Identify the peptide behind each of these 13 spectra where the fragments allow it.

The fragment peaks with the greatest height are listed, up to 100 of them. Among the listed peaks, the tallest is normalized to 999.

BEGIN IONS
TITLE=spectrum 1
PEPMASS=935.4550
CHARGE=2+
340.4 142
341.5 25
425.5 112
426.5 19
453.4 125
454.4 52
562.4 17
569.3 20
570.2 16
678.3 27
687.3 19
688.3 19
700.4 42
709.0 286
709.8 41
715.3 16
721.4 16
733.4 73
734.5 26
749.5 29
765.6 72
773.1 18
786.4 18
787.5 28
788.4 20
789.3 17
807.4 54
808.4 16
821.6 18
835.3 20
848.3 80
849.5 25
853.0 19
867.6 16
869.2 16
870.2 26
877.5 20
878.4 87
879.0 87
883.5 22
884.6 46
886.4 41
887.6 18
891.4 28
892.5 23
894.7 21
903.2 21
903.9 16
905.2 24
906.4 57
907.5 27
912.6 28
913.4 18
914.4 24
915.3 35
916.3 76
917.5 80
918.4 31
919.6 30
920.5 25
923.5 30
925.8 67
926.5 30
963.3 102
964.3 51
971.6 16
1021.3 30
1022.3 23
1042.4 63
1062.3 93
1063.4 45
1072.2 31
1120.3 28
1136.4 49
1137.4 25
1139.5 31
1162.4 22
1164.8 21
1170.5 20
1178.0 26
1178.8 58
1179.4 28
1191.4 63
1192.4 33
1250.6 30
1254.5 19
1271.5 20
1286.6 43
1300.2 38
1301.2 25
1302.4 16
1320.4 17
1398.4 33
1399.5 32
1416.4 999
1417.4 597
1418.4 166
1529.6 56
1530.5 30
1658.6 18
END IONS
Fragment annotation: 733.4 -> y6; 848.3 -> y7 +D; 963.3 -> y8 +D; 1062.3 -> y9 +V; 1191.4 -> y10 +E; 1416.4 -> y12 +PQ; 709.0 -> y12^2; 1529.6 -> y13 +I; 340.4 -> b3 +LPE; 453.4 -> b4 +I; 678.3 -> b6 +PQ; 807.4 -> b7 +E; 906.4 -> b8 +V; 1021.3 -> b9 +D; 1136.4 -> b10 +D; 1250.6 -> b11 +N; 878.4 -> y15^2 or a8; 454.4 -> b4+i; 734.5 -> y6+i; 808.4 -> b7+i; 849.5 -> y7+i; 907.5 -> b8+i; 964.3 -> y8+i; 1022.3 -> b9+i; 1063.4 -> y9+i; 1137.4 -> b10+i; 1192.4 -> y10+i; 1417.4 -> y12+i; 1530.5 -> y13+i
Putative peptide: LPEIPQEVDDNEETIK as its M+1 isotope
Conf.: 98%

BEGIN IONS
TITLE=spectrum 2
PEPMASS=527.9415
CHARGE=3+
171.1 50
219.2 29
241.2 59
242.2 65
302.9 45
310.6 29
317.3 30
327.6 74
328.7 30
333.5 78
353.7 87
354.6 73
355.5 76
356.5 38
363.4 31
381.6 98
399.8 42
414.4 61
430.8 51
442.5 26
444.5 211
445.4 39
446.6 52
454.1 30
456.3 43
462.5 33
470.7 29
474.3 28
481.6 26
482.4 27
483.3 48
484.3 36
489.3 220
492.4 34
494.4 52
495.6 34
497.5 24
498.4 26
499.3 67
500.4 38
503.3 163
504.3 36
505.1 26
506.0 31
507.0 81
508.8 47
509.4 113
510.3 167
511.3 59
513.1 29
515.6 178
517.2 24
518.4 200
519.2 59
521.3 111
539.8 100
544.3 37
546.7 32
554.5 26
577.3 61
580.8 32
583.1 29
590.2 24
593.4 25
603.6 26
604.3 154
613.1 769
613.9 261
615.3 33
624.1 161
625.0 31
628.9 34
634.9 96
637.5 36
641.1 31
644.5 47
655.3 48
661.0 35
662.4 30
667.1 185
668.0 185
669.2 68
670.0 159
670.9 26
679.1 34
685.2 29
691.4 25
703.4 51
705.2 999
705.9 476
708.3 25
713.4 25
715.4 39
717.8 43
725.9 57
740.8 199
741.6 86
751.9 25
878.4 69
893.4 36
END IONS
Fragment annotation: 503.3 -> y4; 604.3 -> y5 +T; 703.4 -> y6 +V; 715.4 -> b7; 878.4 -> b8 +Y; 489.3 -> b9^2 +V; 539.8 -> b10^2 +T; 670.0 -> b12^2 +PY; 504.3 -> y4+i
Putative peptide: KGLFPATYVTPYHS as its M+1 isotope
Conf.: 95%

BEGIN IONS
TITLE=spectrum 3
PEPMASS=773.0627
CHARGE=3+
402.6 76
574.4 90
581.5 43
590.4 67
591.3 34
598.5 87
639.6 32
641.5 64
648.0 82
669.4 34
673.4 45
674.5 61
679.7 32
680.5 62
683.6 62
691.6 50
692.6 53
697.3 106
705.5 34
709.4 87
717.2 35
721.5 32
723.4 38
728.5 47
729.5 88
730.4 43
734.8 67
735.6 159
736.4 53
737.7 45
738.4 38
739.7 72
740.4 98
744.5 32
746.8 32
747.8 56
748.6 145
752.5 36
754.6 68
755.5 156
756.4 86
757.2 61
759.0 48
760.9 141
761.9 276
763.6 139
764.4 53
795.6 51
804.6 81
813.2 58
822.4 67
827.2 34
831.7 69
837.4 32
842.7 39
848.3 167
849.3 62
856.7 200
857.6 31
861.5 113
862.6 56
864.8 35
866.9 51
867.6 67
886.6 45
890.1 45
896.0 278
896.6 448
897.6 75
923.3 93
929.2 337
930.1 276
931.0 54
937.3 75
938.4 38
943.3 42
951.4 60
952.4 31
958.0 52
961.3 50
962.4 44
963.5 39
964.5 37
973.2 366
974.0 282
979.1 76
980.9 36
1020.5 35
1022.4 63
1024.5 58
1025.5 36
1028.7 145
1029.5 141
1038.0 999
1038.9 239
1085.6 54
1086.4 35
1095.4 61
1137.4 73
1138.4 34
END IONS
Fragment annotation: 574.4 -> y5; 673.4 -> y6 +V; 861.5 -> y8 +ST; 1024.5 -> y9 +Y; 748.6 -> y14^2; 856.7 -> y16^2 +SE; 973.2 -> y18^2 +SF; 1038.0 -> y19^2 +E; 862.6 -> y8+i; 1025.5 -> y9+i
Putative peptide: LKESFSELTGEAYSTVGDVRK as its M+1 isotope
Conf.: 99%

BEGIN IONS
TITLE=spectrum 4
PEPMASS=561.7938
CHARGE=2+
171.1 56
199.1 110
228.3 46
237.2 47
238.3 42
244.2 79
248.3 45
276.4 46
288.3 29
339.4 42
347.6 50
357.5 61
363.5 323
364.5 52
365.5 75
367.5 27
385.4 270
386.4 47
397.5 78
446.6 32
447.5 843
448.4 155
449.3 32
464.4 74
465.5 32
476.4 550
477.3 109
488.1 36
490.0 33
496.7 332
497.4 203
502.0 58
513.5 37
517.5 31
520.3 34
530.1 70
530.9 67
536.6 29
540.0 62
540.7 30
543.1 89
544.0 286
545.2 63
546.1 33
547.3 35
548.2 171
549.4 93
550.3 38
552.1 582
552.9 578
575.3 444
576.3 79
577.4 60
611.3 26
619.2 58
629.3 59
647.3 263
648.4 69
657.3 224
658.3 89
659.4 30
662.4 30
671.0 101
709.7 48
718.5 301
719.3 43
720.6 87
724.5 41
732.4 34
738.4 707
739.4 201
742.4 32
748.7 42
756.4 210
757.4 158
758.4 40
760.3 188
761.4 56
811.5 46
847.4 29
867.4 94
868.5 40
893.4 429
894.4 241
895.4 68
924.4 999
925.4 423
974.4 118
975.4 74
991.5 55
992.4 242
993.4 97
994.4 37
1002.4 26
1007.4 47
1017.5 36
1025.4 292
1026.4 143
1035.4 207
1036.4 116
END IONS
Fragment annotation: 476.4 -> y4; 575.3 -> y5 +V; 738.4 -> y6 +Y; 867.4 -> y7 +E; 924.4 -> y8 +G; 1025.4 -> y9 +T; 199.1 -> b2 +PT; 548.2 -> b5 +GEY; 647.3 -> b6 +V; 760.3 -> b7 +I; 847.4 -> b8 +S; 1007.4 -> y9-H2O; 629.3 -> b6-H2O; 742.4 -> b7-H2O; 171.1 -> a2; 477.3 -> y4+i; 576.3 -> y5+i; 648.4 -> b6+i; 739.4 -> y6+i; 761.4 -> b7+i; 868.5 -> y7+i; 925.4 -> y8+i; 1026.4 -> y9+i
Putative peptide: PTGEYVISTR
Conf.: 99%

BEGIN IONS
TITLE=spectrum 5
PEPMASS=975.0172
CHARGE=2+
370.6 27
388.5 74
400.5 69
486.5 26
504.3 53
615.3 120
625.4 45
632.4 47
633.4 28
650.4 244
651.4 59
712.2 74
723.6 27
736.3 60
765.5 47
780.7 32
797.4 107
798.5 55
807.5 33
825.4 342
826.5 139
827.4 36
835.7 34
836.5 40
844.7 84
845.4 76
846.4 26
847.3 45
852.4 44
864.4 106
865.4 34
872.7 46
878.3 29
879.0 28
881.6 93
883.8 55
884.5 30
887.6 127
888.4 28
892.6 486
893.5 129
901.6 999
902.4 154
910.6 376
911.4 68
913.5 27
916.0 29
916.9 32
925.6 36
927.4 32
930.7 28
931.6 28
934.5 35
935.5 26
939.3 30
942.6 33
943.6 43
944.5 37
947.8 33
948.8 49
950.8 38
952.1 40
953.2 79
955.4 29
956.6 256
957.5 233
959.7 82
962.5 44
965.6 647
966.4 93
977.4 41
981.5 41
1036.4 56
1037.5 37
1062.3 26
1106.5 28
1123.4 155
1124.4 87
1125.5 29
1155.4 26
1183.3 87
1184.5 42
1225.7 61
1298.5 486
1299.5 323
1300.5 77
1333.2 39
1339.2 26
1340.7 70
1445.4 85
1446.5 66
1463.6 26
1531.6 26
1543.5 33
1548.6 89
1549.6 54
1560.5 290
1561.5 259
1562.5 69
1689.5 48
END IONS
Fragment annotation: 650.4 -> y5; 1123.4 -> y9; 1548.6 -> y14; 881.6 -> y16^2 +GR; 625.4 -> b7; 712.2 -> b8 +S; 825.4 -> b9 +L; 1036.4 -> b11 +PN; 1183.3 -> b12 +F; 1298.5 -> b13 +D; 1445.4 -> b14 +F; 1560.5 -> b15 +D; 844.7 -> b16^2 +K; 901.6 -> b17^2 +L; 1106.5 -> y9-NH3; 1531.6 -> y14-NH3; 1543.5 -> b15-NH3; 965.6 -> prec-H2O^2; 651.4 -> y5+i; 826.5 -> b9+i; 1037.5 -> b11+i; 1124.4 -> y9+i; 1184.5 -> b12+i; 1299.5 -> b13+i; 1446.5 -> b14+i; 1549.6 -> y14+i; 1561.5 -> b15+i
Putative peptide: VSGRPGASLPNFDFDKLK as its M+1 isotope
Conf.: 85%
Lower-ranked matches: VSGRPGASLPN(+0.98)FDFDKLK (10%)

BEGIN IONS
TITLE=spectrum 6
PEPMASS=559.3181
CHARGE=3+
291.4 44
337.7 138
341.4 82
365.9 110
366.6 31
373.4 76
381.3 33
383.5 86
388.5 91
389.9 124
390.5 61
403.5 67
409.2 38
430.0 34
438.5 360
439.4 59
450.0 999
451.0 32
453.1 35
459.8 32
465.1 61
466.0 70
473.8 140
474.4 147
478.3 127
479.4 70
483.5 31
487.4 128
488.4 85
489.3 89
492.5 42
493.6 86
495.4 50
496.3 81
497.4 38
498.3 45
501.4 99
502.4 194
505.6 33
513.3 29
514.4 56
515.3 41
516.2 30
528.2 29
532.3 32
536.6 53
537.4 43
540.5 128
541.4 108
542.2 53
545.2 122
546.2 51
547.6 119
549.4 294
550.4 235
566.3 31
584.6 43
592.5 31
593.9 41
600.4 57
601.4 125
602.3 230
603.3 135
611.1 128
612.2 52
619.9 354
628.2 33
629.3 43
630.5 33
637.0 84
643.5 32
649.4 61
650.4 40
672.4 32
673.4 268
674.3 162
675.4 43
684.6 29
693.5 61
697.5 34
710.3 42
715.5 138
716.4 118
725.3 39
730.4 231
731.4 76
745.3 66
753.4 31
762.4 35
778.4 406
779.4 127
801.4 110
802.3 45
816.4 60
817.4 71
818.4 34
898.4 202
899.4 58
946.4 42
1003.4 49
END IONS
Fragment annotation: 489.3 -> y5; 673.4 -> y7 +PS; 730.4 -> y8 +G; 365.9 -> y8^2; 801.4 -> y9 +A; 898.4 -> y10 +P; 450.0 -> y10^2; 619.9 -> y13^2 +PNE; 649.4 -> b6; 778.4 -> b7 +E; 438.5 -> b8^2 +P; 946.4 -> b9 +A; 473.8 -> b9^2; 1003.4 -> b10 +G; 502.4 -> b10^2; 389.9 -> b7^2 or y4; 731.4 -> y8+i; 779.4 -> b7+i; 802.3 -> y9+i; 899.4 -> y10+i
Putative peptide: KPLVPNEPAGPSVVSGK
Conf.: 99%

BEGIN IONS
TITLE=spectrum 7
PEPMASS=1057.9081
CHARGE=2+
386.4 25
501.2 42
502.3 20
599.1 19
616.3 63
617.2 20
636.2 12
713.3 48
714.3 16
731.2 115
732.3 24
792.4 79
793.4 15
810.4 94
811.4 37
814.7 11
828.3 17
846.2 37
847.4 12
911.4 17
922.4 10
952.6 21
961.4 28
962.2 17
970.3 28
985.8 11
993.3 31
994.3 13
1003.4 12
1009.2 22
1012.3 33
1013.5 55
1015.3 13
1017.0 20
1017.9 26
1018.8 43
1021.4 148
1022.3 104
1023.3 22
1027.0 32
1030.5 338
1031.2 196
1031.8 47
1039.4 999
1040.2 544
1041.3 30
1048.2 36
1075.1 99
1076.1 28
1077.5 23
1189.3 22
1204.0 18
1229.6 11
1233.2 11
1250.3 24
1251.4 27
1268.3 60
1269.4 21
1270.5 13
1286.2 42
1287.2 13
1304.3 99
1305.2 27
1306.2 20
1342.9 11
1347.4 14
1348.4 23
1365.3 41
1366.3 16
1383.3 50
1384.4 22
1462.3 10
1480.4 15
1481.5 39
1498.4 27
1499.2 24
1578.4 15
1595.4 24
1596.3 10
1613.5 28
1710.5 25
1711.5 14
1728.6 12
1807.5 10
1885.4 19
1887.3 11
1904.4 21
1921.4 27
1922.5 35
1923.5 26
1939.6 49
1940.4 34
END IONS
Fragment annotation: 810.4 -> y6; 1039.4 -> y9 +GGD; 1498.4 -> y13; 1613.5 -> y14 +D; 501.2 -> b4; 616.3 -> b5 +D; 731.2 -> b6 +D; 846.2 -> b7 +D; 1075.1 -> b9 +ND; 1189.3 -> b11 +GG; 1304.3 -> b12 +D; 1939.6 -> b17; 792.4 -> y6-H2O; 1021.4 -> y9-H2O; 1250.3 -> y11-H2O; 1251.4 -> y11-NH3; 1481.5 -> y13-NH3; 1595.4 -> y14-H2O; 1710.5 -> y15-H2O; 713.3 -> b6-H2O; 1286.2 -> b12-H2O; 1922.5 -> b17-NH3; 617.2 -> b5+i; 732.3 -> b6+i; 811.4 -> y6+i; 1022.3 -> y9-H2O+i; 1040.2 -> y9+i; 1076.1 -> b9+i; 1305.2 -> b12+i; 1499.2 -> y13+i; 1596.3 -> y14-H2O+i; 1923.5 -> b17-NH3+i; 1940.4 -> b17+i
Putative peptide: NRDDDDDNDGGDSYNRDR as its M+1 isotope
Conf.: 99%

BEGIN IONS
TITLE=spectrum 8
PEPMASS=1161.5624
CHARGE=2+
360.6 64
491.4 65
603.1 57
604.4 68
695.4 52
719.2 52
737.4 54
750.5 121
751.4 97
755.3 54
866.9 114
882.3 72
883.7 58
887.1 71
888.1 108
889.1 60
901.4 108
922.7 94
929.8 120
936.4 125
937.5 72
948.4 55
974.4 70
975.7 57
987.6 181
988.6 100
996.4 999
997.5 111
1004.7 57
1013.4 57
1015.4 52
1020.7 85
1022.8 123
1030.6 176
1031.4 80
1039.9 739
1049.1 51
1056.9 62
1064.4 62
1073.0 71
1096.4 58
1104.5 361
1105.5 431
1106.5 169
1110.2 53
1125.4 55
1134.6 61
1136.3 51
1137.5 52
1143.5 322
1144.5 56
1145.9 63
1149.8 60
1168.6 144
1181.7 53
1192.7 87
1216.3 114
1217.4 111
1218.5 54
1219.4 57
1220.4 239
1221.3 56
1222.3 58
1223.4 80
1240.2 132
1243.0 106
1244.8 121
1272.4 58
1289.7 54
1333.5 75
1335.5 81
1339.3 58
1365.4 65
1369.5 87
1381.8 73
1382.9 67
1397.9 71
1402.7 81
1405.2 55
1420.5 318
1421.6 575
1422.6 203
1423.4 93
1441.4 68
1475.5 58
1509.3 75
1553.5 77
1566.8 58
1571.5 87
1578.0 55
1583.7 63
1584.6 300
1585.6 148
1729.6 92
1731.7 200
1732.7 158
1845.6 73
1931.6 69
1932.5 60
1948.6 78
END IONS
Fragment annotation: 750.5 -> y6; 936.4 -> y8 +GE; 1104.5 -> y10 +PA; 1219.4 -> y11 +D; 1421.6 -> y13 +SN(+0.98); 1584.6 -> y14 +Y; 1731.7 -> y15 +F; 866.9 -> y15^2; 996.4 -> y17^2 +PY; 1039.9 -> y18^2 +S; 737.4 -> b6; 1571.5 -> b14; 1948.6 -> b17 +FTE; 719.2 -> b6-H2O; 882.3 -> b7-H2O; 1931.6 -> b17-NH3; 937.5 -> y8+i; 1422.6 -> y13+i; 1585.6 -> y14+i; 1732.7 -> y15+i; 1932.5 -> b17-NH3+i
Putative peptide: EISPYFYSN(+0.98)DPAGEFTELLK as its M+1 isotope
Conf.: 85%
Lower-ranked matches: EISPYFYSNDPAGEFTELLK as its M+2 isotope (5%)

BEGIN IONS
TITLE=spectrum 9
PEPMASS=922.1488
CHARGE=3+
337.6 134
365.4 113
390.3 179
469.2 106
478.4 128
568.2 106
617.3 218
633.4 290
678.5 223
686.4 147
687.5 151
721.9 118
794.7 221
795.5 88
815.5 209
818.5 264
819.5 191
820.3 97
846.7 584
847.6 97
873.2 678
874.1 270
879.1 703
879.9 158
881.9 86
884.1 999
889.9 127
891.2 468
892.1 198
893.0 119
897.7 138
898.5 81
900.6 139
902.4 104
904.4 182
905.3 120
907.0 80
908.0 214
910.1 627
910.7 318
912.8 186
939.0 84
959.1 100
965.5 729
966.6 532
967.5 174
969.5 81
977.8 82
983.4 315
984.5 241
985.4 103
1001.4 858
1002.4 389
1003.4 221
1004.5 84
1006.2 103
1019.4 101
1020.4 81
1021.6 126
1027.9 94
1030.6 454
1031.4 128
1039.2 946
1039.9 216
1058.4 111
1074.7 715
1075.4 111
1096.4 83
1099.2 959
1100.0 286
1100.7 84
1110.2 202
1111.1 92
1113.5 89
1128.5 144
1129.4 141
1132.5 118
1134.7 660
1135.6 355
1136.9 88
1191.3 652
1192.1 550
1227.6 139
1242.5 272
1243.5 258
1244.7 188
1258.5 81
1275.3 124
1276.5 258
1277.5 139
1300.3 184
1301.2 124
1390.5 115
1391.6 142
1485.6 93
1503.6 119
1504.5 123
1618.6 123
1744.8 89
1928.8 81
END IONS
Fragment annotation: 633.4 -> y5; 965.5 -> y8 +FGK; 1128.5 -> y9 +Y; 1242.5 -> y10 +N; 678.5 -> y11^2 +I; 1744.8 -> y14 +PYE; 1030.6 -> y17^2 +ESV; 1099.2 -> y18^2 +H; 1134.7 -> y19^2 +A; 1191.3 -> y20^2 +I; 794.7 -> y20^3; 846.7 -> y22^3 +GV; 879.1 -> y23^3 +P; 1019.4 -> b10; 686.4 -> b7-H2O; 902.4 -> b9-H2O; 891.2 -> b16-H2O^2; 1300.3 -> b23-H2O^2; 815.5 -> b8-H2O or y13-H2O^2; 818.5 -> y7 or b15^2; 873.2 -> y14^2 or b23^3; 966.6 -> y8+i; 1020.4 -> b10+i; 1243.5 -> y10+i
Putative peptide: EPGVIAHESVPYEINYFGKPYIIK as its M+1 isotope
Conf.: 65%
Lower-ranked matches: EPGVIAHESVPYEIN(+0.98)YFGKPYIIK (15%)

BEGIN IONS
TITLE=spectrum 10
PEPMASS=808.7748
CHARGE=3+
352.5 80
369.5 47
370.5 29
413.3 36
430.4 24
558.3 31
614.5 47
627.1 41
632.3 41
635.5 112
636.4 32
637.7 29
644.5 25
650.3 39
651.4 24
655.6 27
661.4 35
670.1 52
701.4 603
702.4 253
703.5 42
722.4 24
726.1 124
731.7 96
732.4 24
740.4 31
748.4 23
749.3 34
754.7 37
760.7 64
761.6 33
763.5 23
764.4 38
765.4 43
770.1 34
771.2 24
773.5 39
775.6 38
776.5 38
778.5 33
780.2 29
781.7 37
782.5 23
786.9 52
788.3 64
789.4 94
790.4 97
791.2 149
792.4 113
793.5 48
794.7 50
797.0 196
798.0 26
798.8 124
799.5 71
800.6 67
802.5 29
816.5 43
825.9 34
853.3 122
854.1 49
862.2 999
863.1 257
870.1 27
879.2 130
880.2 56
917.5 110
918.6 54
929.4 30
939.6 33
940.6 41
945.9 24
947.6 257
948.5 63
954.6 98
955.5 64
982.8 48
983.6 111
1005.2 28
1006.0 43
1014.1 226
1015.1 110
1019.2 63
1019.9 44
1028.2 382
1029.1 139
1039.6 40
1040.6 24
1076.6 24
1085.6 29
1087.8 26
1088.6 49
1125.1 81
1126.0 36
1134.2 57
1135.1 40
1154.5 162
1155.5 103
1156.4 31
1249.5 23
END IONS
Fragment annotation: 701.4 -> y7; 816.5 -> y8 +D; 929.4 -> y9 +L; 1154.5 -> y11 +PQ; 731.7 -> y20^3; 650.3 -> b7; 635.5 -> b12^2; 862.2 -> b16^2; 954.6 -> b19^2 +GGA; 1028.2 -> b20^2 +F; 1125.1 -> b22^2 +PP; 789.4 -> b8-NH3; 853.3 -> b16-H2O^2; 702.4 -> y7+i; 1155.5 -> y11+i
Putative peptide: GSSPLAHRPPLRPQLDGGAFPPR as its M+1 isotope
Conf.: 99%

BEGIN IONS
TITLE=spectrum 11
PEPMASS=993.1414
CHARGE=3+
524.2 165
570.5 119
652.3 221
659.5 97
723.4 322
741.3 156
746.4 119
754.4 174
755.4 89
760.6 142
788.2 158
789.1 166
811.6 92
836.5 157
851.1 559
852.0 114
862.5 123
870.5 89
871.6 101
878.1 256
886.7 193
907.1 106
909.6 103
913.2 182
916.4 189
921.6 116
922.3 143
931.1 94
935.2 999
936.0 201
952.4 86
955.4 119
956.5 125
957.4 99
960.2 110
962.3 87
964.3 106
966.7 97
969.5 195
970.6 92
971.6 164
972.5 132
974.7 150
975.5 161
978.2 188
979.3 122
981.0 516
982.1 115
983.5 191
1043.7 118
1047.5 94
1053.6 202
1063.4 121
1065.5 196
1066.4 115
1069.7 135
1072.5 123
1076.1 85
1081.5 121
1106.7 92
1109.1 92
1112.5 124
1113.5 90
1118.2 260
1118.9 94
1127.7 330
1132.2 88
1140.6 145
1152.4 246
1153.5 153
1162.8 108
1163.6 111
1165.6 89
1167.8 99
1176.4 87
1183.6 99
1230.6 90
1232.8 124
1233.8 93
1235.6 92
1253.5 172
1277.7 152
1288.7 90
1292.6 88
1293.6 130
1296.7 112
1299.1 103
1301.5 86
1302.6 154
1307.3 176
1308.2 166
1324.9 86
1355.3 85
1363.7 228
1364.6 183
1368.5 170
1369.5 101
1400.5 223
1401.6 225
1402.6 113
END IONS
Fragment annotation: 524.2 -> y4; 652.3 -> y5 +Q; 723.4 -> y6 +A; 836.5 -> y7 +I; 1065.5 -> y9 +TQ; 913.2 -> y16^2; 1072.5 -> y19^2 +YGV; 746.4 -> b7; 1053.6 -> b10 +SYG; 1152.4 -> b11 +V; 1253.5 -> b12 +T; 1368.5 -> b13 +D; 871.6 -> b16^2 +PEF; 907.1 -> b17^2 +A; 956.5 -> b18^2 +V; 1127.7 -> b21^2 +TQI; 1277.7 -> b24^2 +AQT; 862.5 -> y15^2 or b16-H2O^2; 1235.6 -> y11 or b12-H2O; 1066.4 -> y9+i; 1153.5 -> b11+i; 1369.5 -> b13+i
Putative peptide: VIDPYSASYGVTDPEFAVTQIAQTTM(+15.99)R as its M+1 isotope
Conf.: 98%

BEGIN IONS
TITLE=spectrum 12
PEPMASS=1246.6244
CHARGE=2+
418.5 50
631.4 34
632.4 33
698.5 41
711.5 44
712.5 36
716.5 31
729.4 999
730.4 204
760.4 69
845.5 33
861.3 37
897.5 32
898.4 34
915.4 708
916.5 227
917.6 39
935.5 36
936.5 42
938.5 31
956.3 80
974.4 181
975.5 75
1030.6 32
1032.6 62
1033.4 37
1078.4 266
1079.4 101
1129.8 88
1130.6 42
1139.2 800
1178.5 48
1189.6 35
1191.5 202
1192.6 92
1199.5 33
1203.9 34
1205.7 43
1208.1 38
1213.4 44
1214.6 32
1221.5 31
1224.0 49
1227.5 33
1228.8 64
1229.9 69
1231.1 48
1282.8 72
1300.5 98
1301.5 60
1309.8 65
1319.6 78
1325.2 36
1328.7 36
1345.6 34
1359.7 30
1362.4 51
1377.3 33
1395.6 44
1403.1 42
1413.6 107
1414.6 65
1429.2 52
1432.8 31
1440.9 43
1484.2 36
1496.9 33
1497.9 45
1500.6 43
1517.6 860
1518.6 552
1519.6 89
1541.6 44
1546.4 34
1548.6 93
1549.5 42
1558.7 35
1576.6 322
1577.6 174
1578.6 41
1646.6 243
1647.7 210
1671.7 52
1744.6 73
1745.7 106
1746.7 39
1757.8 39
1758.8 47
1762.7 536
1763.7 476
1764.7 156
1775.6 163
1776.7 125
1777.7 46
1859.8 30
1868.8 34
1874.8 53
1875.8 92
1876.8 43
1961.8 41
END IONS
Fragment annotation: 729.4 -> y6; 915.4 -> y7 +W; 1078.4 -> y8 +Y; 1191.5 -> y9 +L; 1319.6 -> y10 +Q; 1517.6 -> y12 +PT; 1646.6 -> y13 +E; 1775.6 -> y14 +E; 1874.8 -> y15 +V; 1139.2 -> y19^2; 1189.6 -> y20^2 +T; 845.5 -> b8; 974.4 -> b9 +E; 1300.5 -> b12 +PTQ; 1413.6 -> b13 +L; 1576.6 -> b14 +Y; 1762.7 -> b15 +W; 1859.8 -> b16 +P; 898.4 -> y7-NH3; 1500.6 -> y12-NH3; 1757.8 -> y14-H2O; 1129.8 -> y19-H2O^2; 956.3 -> b9-H2O; 1395.6 -> b13-H2O; 1558.7 -> b14-H2O; 1745.7 -> b15-NH3; 1548.6 -> a14; 730.4 -> y6+i; 916.5 -> y7+i; 975.5 -> b9+i; 1079.4 -> y8+i; 1192.6 -> y9+i; 1414.6 -> b13+i; 1518.6 -> y12+i; 1577.6 -> b14+i; 1647.7 -> y13+i; 1746.7 -> b15-NH3+i; 1763.7 -> b15+i; 1776.7 -> y14+i
Putative peptide: ITPASFVEEPTQLYWPTIENR as its M+1 isotope
Conf.: 99%

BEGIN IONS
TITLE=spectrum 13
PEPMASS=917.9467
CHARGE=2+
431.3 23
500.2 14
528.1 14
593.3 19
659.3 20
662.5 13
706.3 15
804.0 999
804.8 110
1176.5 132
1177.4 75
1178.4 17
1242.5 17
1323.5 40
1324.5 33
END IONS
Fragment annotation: 706.3 -> y6; 1176.5 -> y10; 1323.5 -> y11 +F; 804.0 -> y14^2 +PGE; 659.3 -> b6; 1242.5 -> b11; 1177.4 -> y10+i; 1324.5 -> y11+i
Putative peptide: DIPGEFPYPIISDESR
Conf.: 90%

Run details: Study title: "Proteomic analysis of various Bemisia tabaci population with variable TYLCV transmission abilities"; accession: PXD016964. Sample from Bemisia tabaci. Experimental condition: material: whole adult insects; medium: cotton seedlings. Proteins were subjected to digestion with trypsin. What were the spectra measured on? LTQ Orbitrap Velos. Fragments were measured at unit resolution, so match them within 0.5 m/z.